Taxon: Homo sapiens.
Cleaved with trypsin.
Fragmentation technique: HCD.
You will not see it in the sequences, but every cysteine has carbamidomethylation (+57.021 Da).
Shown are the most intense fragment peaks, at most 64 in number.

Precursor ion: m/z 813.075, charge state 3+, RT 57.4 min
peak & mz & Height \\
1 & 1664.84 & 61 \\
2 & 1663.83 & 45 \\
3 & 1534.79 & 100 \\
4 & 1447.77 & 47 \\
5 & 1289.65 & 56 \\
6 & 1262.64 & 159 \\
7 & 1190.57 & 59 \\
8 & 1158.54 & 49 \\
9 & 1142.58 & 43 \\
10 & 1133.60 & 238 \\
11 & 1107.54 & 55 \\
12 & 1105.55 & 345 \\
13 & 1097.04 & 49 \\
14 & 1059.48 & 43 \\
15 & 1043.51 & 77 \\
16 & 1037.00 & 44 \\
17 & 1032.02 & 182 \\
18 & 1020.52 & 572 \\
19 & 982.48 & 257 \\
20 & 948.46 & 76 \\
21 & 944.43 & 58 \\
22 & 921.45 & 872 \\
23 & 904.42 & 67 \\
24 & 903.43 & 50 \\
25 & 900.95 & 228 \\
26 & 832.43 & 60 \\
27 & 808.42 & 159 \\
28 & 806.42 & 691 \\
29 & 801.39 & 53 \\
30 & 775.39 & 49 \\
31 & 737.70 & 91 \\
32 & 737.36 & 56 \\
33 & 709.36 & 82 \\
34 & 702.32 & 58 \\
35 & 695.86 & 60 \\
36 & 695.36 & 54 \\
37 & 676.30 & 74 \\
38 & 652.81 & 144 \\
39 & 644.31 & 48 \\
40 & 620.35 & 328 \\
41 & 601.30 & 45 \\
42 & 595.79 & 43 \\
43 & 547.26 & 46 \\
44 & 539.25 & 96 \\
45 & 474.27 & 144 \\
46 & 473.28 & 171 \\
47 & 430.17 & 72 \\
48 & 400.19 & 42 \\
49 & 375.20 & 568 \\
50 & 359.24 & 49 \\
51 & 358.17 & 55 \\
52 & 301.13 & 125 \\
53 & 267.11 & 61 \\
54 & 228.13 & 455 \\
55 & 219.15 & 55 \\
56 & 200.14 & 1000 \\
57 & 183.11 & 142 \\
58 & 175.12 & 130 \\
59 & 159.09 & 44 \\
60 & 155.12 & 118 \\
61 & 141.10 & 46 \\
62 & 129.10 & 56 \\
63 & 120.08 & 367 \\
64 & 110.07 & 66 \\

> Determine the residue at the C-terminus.
The residue is arginine (R).

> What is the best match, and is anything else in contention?
1. NLFVYHESGKEIVDWFNALR (confidence 99%)

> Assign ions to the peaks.
110.07 imm. H; 120.08 imm. F; 159.09 imm. W; 175.12 y_1; 200.14 a_2; 228.13 b_2; 267.11 internal-HE; 301.13 internal-YH; 358.17 b_3-17; 359.24 y_3; 375.20 b_3; 400.19 internal-VYH; 430.17 internal-YHE; 473.28 y_4; 474.27 b_4; 547.26 internal-FVYH; 620.35 y_5; 652.81 b_11^2; 709.36 b_12^2; 737.36 y_18^3; 737.70 y_18^3 iso1; 806.42 y_6; 832.43 y_14^2; 900.95 y_15^2; 903.43 b_7; 904.42 y_7-17; 921.45 y_7; 982.48 y_16^2; 1020.52 y_8; 1032.02 y_17^2; 1097.04 y_18-17^2; 1105.55 y_18^2; 1133.60 y_9; 1262.64 y_10; 1447.77 y_12; 1534.79 y_13; 1663.83 y_14; 1664.84 y_14 iso1